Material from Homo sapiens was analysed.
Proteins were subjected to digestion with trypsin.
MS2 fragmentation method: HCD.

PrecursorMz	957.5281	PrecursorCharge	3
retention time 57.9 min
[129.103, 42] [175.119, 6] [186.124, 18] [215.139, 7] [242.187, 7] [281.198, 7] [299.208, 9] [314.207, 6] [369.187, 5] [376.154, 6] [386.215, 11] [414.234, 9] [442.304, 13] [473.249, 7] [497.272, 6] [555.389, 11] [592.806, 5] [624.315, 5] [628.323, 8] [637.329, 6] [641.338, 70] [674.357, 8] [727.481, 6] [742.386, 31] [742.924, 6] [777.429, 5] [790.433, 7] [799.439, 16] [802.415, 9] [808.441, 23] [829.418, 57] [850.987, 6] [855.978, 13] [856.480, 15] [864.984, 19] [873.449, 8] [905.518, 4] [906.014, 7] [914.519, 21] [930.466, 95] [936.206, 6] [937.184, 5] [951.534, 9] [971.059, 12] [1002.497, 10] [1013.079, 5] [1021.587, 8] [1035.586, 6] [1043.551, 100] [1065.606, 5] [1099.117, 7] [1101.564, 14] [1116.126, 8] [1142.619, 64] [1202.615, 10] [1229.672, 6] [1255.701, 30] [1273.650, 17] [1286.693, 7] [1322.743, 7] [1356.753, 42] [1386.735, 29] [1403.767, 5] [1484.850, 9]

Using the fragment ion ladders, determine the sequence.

Taking the precursor at m/z 957.5281 with its charge of 3+, we get a neutral mass of 2869.562 Da.

y fragments, read from the C-terminus, starting with one water and one proton (19.018):
y1 175.119: +156.101 = R
y3 386.215: +211.096 = tentatively N + P, order unknown
y4 473.249: +87.034 = S
y6 641.338: +168.089 = tentatively A + P, order unknown
y7 742.386: +101.048 = T
y8 829.418: +87.032 = S
y9 930.466: +101.048 = T
y10 1043.551: +113.085 = L/I
y11 1142.619: +99.068 = V
y12 1255.701: +113.082 = L/I
y13 1356.753: +101.052 = T
y14 1484.850: +128.097 = K
From the final y ion to the full peptide (MH+): 1385.72 = an unread stretch

b series, read from the N-terminus, beginning at a proton (1.007):
b2 186.124: +185.117 = tentatively G + K, order unknown
b3 299.208: +113.084 = L/I
b4 414.234: +115.026 = D
b6 674.357: +260.123 = tentatively L/I + M(+15.99), or P + Y, order unknown
b7 802.415: +128.058 = Q
b8 873.449: +71.034 = A
b9 1002.497: +129.048 = E
b10 1101.564: +99.067 = V
b11 1202.615: +101.051 = T
b12 1273.650: +71.035 = A
b13 1386.735: +113.085 = L/I

From these steps alone: [185.117 Da]LD[260.123 Da]QAEVTALKTLVLTST[168.089 Da]S[211.096 Da]R. Mass does not tell L from I, so L stands for either.

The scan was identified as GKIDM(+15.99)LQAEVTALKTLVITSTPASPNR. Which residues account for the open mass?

- GK: calculated 185.116, observed 185.117
- M(+15.99)L: calculated 260.119, observed 260.123
- PA: calculated 168.090, observed 168.089
- PN: calculated 211.096, observed 211.096
Total: 2869.558 Da calculated, 2869.562 Da from the precursor.

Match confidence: 99%
Ions assigned: y1+ at 175.119; b2+ at 186.124; int. TL at 215.139; int. KI at 242.187; b3-H2O+ at 281.198; b3+ at 299.208; int. TLV at 314.207; y3-NH3+ at 369.187; int. IDM(+15.99) at 376.154; y3+ at 386.215; b4+ at 414.234; int. KTLV at 442.304; y4+ at 473.249; b5-CH4SO+ at 497.272; b11-H2O++ at 592.806; y6-NH3+ at 624.315; b12-H2O++ at 628.323; b12++ at 637.329; y6+ at 641.338; b6+ at 674.357; y7+ at 742.386; y14++ at 742.924; b15-H2O++ at 799.439; b7+ at 802.415; b15++ at 808.441; y8+ at 829.418; b16-H2O++ at 855.978; b16-H2O++ iso1 at 856.480; b16++ at 864.984; b8+ at 873.449; b17-H2O++ at 905.518; b17-H2O++ iso1 at 906.014; b17++ at 914.519; y9+ at 930.466; p-H2O+++ at 951.534; b18++ at 971.059; b9+ at 1002.497; b19-NH3++ at 1013.079; b19++ at 1021.587; y10+ at 1043.551; y21++ at 1099.117; b10+ at 1101.564; y11+ at 1142.619; b11+ at 1202.615; y12+ at 1255.701; b12+ at 1273.650; y24++ at 1286.693; b13-CH4SO+ at 1322.743; y13+ at 1356.753; b13+ at 1386.735; y14+ at 1484.850